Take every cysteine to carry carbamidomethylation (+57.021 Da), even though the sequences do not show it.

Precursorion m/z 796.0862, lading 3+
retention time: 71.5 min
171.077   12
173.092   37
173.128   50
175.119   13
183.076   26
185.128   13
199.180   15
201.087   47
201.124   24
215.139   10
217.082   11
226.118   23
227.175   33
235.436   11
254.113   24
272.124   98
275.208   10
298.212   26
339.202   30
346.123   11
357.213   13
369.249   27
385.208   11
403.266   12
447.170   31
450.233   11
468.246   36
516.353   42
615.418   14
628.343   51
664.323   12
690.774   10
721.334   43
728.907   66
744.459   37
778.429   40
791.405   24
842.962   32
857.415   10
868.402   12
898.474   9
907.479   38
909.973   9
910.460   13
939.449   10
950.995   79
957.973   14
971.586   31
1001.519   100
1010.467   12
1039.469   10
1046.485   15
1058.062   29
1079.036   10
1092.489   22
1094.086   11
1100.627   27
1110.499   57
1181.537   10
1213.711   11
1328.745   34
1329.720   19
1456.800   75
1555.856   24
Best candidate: EAALTSEEVGADLEQVEVLQKK
Conf.: 0.99
Mods: none | Elemental formula: C102H172N26O39 | Mass error: +3.9 ppm | Share of listed intensity explained: 62% | Bond coverage: 17 of 21 | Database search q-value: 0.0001 | Protein match: Spectrin alpha chain, non-erythrocytic 1 (SPTAN1, Q13813) | Location: 1111-1132 | Stretches of unproven order: E1-A2, G10-A11, Q15-V16
Marked peaks:
1001.519 → y18^2
272.124 → b3
950.995 → y17^2
1456.800 → y13
728.907 → y13^2
201.087 → b2
516.353 → y4
778.429 → y14^2
907.479 → y16^2
173.092 → a2
744.459 → y6
468.246 → b5-H2O
1328.745 → y11
842.962 → y15^2
447.170 → int TSEE
971.586 → y8
1058.062 → y19^2
1100.627 → y9
183.076 → b2-H2O
254.113 → b3-H2O
1555.856 → y14
615.418 → y5
357.213 → a4
185.128 → int AL
403.266 → y3
346.123 → int SEE
385.208 → b4
217.082 → int SE
1213.711 → y10
215.139 → int LT
275.208 → y2
898.474 → y16-H2O^2

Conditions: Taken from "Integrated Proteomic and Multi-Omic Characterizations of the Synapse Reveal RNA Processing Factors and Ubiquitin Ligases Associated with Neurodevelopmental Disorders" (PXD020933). The study's record names Homo sapiens and Mus musculus. Sample details: material: fetal cortex; time: third trimester; extract: postsynaptic density fraction. Enzymatic digestion was performed using trypsin. Instrument: Q Exactive; fragmentation: HCD.